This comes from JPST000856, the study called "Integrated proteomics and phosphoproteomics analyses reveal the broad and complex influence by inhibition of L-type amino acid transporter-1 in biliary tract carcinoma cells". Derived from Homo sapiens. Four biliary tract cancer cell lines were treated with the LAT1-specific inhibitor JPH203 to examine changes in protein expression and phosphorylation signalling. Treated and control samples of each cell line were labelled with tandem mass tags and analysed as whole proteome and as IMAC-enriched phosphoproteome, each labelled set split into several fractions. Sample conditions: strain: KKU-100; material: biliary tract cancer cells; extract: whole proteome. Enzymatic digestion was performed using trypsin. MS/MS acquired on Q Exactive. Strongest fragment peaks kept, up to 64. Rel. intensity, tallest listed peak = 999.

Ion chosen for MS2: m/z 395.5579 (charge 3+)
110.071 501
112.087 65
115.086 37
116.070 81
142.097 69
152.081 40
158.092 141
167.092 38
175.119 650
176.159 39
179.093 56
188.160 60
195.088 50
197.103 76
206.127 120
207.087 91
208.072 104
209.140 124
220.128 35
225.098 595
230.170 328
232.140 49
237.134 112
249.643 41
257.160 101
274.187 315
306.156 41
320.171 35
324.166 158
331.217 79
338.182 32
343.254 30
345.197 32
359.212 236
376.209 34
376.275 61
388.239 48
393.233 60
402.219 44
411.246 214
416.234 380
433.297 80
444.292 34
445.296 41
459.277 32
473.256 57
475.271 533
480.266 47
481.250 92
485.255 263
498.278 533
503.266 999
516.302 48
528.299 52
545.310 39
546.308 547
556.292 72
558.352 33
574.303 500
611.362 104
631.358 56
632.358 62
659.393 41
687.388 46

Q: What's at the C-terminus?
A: Arginine (R)

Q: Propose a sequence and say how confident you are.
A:
  [TMT6plex]-EGSALSHVR (prob. 99%)

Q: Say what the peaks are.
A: 110.07 -> imm(H); 112.09 -> imm(R-NH3); 158.09 -> y(1)-NH3; 175.12 -> y(1); 197.10 -> SH-CO internal; 206.13 -> y(3) 2+; 207.09 -> SH-H2O internal; 209.14 -> HV-CO internal; 225.10 -> SH internal; 230.17 -> whole tag; 237.13 -> HV internal; 249.64 -> y(4) 2+; 257.16 -> y(2)-NH3; 274.19 -> y(2); 306.16 -> SHV-H2O internal; 320.17 -> LSH-H2O internal; 324.17 -> SHV internal; 331.22 -> a(1); 338.18 -> LSH internal; 359.21 -> b(1); 388.24 -> a(2); 393.23 -> y(3)-H2O; 411.25 -> y(3); 416.23 -> b(2); 475.27 -> a(3); 480.27 -> y(4)-H2O; 481.25 -> y(4)-NH3; 485.26 -> b(3)-H2O; 498.28 -> y(4); 503.27 -> b(3); 546.31 -> a(4); 556.29 -> b(4)-H2O; 574.30 -> b(4); 611.36 -> y(5); 659.39 -> a(5); 687.39 -> b(5)

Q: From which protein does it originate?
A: Protein LSM12 (LSM12, Q3MHD2), residues 155 to 163.

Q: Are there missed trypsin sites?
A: Zero.

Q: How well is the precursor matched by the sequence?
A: The calculated value is m/z 395.5577, and the resulting error is +0.5 ppm.